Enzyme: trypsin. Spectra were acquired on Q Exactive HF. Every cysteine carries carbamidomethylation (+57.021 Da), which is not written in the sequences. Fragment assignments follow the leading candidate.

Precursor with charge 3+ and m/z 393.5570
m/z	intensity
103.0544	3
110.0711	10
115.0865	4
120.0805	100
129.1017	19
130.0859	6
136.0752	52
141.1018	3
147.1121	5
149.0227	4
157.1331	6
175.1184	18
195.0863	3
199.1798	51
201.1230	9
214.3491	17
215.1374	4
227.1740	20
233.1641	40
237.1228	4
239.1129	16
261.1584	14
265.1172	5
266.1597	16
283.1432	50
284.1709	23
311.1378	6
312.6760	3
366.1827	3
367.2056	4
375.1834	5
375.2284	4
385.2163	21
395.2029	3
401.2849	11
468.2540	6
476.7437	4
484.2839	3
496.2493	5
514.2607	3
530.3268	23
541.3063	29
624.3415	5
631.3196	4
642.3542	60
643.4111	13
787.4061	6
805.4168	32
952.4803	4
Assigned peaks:
147.1121: y1
284.1709: y2
385.2163: y3
484.2839: y4
541.3063: y5
642.3542: y6
805.4168: y7
952.4803: y8
476.7437: y8++
227.1740: b2
129.1017: y1-H2O
130.0859: y1-NH3
266.1597: y2-H2O
367.2056: y3-H2O
624.3415: y6-H2O
312.6760: y6-H2O++
787.4061: y7-H2O
199.1798: a2
201.1230: internal VT
233.1641: internal LF-CO
237.1228: internal YT-CO
239.1129: internal TH
261.1584: internal LF
265.1172: internal YT
283.1432: internal FY-CO
311.1378: internal FY
395.2029: internal GVTH
110.0711: imm H
120.0805: imm F
136.0752: imm Y
Putative peptide: ILFYTGVTHK (confident, 99%)
Modifications: none | Monoisotopic mass: 1177.6495 Da | Precursor mass error: -0.3 ppm | Backbone bonds with an ion: 8 of 9 | Neutral mass: 1177.649 Da